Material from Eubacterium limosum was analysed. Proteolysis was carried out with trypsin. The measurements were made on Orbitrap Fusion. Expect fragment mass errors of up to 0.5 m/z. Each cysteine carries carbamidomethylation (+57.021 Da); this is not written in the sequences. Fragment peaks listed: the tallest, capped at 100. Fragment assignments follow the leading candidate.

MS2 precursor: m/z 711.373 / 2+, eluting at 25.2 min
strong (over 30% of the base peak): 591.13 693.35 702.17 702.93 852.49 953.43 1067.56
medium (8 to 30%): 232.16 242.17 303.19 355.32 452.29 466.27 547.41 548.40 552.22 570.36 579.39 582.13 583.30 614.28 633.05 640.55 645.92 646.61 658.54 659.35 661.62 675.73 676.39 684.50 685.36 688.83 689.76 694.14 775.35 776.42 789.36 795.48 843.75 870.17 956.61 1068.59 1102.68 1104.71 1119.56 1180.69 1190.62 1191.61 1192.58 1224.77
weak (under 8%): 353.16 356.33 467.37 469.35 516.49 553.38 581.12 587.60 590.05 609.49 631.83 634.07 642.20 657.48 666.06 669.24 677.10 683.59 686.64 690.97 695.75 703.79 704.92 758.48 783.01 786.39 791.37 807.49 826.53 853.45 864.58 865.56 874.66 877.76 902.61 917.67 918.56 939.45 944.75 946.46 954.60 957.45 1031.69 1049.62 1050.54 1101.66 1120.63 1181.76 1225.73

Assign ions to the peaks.
y2 = 232.16; y3 = 303.19; y4 = 466.27; y5 = 579.39; y7 = 795.48; y8 = 852.49; y9 = 953.43; y10 = 1067.56; y11 = 1180.69; y11 2+ = 591.13; y12 2+ = 640.55; b3 = 242.17; b4 = 355.32; b5 = 469.35; b6 = 570.36; b10 = 956.61; b11 = 1119.56; b12 = 1190.62; y10-H2O = 1049.62; y10-NH3 = 1050.54; b5-NH3 = 452.29; b6-H2O = 552.22; b7-H2O = 609.49; b9-NH3 = 826.53; b10-NH3 = 939.45; b11-H2O = 1101.66; b11-NH3 = 1102.68; p-H2O 2+ = 702.17; y4 iso1 = 467.37; y8 iso1 = 853.45; y9 iso1 = 954.60; b10 iso1 = 957.45; y10 iso1 = 1068.59; b11 iso1 = 1120.63; y11 iso1 = 1181.76

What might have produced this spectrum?
AAVINTGSELYAGR, probability 0.99

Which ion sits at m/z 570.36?
At m/z 570.36: b6, corresponding to the first 6 residues (AAVINT), charge 1+.

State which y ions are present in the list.
y2, y3, y4, y5, y7, y8, y9, y10, y11 and y12.

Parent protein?
Molybdopterin molybdenumtransferase (B2M23_18785, A0AAC9QXK3), residues 172 to 185 (not unique: other genes encoding it, 2).

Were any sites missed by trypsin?
No.